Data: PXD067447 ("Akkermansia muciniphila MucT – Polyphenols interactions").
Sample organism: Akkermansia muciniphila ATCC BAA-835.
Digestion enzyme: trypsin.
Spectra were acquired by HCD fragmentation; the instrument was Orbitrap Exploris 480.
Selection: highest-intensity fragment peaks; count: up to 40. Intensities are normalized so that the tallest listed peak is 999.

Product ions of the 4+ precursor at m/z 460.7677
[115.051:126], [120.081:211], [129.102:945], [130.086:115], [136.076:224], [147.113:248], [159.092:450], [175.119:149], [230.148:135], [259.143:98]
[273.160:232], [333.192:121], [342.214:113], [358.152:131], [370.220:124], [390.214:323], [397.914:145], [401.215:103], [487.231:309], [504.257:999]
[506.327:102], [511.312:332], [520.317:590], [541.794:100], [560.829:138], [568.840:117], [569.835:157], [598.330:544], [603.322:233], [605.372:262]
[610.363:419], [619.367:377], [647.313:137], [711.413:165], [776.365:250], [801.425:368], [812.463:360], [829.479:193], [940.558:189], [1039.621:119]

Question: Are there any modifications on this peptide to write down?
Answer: Nope.

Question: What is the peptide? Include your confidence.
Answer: GGVRLDLTKVPTVNGWK
Est. probability: 99%

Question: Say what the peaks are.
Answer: {"504.257": "y4", "129.102": "y1-H2O", "520.317": "b10^2+", "598.330": "b6", "159.092": "Imm-W", "610.363": "b12-H2O^2+", "619.367": "b12^2+", "801.425": "y7", "812.463": "b8", "511.312": "b10-H2O^2+", "390.214": "y3", "487.231": "y4-NH3", "147.113": "y1", "603.322": "y5", "940.558": "b9", "711.413": "b7", "230.148": "int TK", "358.152": "int NGW", "115.051": "b2", "370.220": "b4", "333.192": "y2", "1039.621": "b10", "568.840": "b11^2+", "130.086": "y1-NH3", "401.215": "y7^2+"}

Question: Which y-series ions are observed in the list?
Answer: y1, y2, y3, y4, y5 and y7.

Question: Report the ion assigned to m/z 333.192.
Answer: Ion: y2. m/z: 333.192. Corresponds to the last 2 residues (WK), charge 1+.

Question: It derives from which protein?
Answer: Phosphoribosylformylglycinamidine synthase subunit PurL (purL, B2UP02), residues 707 to 723.